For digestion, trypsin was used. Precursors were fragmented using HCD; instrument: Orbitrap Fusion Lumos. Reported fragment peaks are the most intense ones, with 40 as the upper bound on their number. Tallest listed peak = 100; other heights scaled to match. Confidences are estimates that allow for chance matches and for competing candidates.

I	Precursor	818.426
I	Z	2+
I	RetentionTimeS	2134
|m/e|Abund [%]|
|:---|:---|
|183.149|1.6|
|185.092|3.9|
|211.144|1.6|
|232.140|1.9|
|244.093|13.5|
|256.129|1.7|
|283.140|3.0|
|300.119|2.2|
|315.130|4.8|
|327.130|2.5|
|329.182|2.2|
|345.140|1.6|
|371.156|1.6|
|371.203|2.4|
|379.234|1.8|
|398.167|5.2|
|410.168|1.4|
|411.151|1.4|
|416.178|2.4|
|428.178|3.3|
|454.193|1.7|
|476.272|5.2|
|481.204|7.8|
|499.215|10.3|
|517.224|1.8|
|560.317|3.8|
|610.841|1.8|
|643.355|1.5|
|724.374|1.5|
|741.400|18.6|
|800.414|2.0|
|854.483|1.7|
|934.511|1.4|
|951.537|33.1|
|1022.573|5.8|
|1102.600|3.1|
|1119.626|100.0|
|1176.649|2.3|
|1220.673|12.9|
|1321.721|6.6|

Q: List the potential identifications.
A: DGAATTPAPLPNANIGR
Confidence: high

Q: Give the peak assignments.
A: 1119.63 is y11, 951.54 is y9, 741.40 is y7, 244.09 is b3, 1220.67 is y12, 499.22 is b6-H2O, 1321.72 is y13, 1022.57 is y10, 398.17 is b5-H2O, 476.27 is y9++, 315.13 is b4, 560.32 is y11++, 1102.60 is y11-NH3, 283.14 is internal PNA, 416.18 is b5, 232.14 is y2, 610.84 is y12++, 517.22 is b6, 379.23 is internal PAPL, 854.48 is y8, 183.15 is internal PL-CO, 211.14 is internal PL, 724.37 is y7-NH3, 934.51 is y9-NH3

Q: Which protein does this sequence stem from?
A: dynamin GTPase (CTHT_0059440, G0SER5, Chaetomium thermophilum), residues 622 to 638.

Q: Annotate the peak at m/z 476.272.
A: At m/z 476.272 the ion is y9++, which denotes the last 9 residues (PLPNANIGR), charge 2+.

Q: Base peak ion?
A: mz=1119.626; ion=y11; description=the last 11 residues (PAPLPNANIGR), charge 1+